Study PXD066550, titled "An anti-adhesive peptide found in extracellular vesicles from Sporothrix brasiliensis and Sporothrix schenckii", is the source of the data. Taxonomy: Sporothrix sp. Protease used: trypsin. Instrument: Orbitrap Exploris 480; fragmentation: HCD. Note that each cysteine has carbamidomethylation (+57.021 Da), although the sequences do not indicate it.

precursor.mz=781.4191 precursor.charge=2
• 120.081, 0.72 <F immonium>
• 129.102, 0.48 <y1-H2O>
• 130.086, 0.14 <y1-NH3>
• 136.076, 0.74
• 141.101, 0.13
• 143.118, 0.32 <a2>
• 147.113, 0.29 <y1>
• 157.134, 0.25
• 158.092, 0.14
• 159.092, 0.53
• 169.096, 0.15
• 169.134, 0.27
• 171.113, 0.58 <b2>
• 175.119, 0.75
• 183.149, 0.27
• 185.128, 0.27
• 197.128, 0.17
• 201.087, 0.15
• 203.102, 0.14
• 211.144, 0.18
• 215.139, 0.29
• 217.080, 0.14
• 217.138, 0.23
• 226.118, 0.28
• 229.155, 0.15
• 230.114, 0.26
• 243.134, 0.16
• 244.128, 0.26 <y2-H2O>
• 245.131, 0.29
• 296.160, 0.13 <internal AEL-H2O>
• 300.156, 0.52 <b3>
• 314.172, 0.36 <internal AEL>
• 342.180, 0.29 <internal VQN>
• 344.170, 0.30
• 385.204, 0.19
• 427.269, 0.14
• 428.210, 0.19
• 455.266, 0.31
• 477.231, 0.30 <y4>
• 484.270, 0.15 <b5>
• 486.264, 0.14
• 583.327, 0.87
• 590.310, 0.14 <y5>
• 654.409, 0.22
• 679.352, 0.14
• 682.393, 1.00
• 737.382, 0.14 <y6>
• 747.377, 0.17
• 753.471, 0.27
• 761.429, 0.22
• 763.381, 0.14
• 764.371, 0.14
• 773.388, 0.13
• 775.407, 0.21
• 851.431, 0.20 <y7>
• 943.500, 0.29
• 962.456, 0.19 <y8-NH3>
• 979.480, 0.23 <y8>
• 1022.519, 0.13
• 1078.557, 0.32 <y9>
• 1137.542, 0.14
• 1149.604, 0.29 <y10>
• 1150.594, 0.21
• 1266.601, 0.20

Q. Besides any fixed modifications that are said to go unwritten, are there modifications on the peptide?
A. Negative.

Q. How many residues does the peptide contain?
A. 14 residues long.

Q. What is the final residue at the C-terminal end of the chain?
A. It is lysine (K).

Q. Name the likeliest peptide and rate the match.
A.
  VAELAVQNFITNDK: high, 99%

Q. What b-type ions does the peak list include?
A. b2, b3 and b5.

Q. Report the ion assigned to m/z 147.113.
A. Peak m/z 147.113 -> y1: the last residue (K), charge 1+.

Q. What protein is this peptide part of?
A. Translation termination factor eRF1 (ERF1, A0ABP0B0Y1, Sporothrix eucalyptigena), residues 206 to 219; the same sequence is also encoded elsewhere (other genes: 1).